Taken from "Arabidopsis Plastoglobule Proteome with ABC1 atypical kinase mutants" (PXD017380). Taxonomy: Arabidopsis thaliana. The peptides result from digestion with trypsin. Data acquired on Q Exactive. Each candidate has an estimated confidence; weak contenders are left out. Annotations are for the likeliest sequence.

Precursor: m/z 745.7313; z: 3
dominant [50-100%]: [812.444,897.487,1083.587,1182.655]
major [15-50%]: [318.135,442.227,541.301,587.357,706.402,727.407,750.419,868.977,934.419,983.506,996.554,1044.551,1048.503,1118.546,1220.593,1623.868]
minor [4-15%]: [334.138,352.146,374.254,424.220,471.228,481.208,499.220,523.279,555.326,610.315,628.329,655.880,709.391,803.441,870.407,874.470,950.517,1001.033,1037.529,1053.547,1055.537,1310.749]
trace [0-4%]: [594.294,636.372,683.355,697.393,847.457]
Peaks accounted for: 587.36 y_6 | 750.42 y_7 +Y | 897.49 y_8 +F | 996.55 y_9 +V | 1083.59 y_10 +S | 1182.66 y_11 +V | 1310.75 y_12 +K | 655.88 y_12++ | 706.40 y_13++ +T | 1623.87 y_15 +PD | 812.44 y_15++ | 868.98 y_16++ +L | 950.52 y_17++ +Y | 1001.03 y_18++ +T | 1044.55 y_19++ +S | 499.22 b_4 | 697.39 y_13-H2O++ | 803.44 y_15-H2O++ | 481.21 b_4-H2O | 594.29 b_5-H2O | 471.23 a_4 | 442.23 int PDTK | 541.30 int PDTKV | 628.33 int PDTKVS
Candidate peptides:
- FSTYLPDTKVSVFYGGVNIK | 99%
Mass error: +4.4 ppm; Explained intensity: 71%; Bond coverage: 13 of 19; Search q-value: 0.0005; Neutral mass: 2234.172 Da; Order not fixed by the main ion series: P6-D7, G15-K20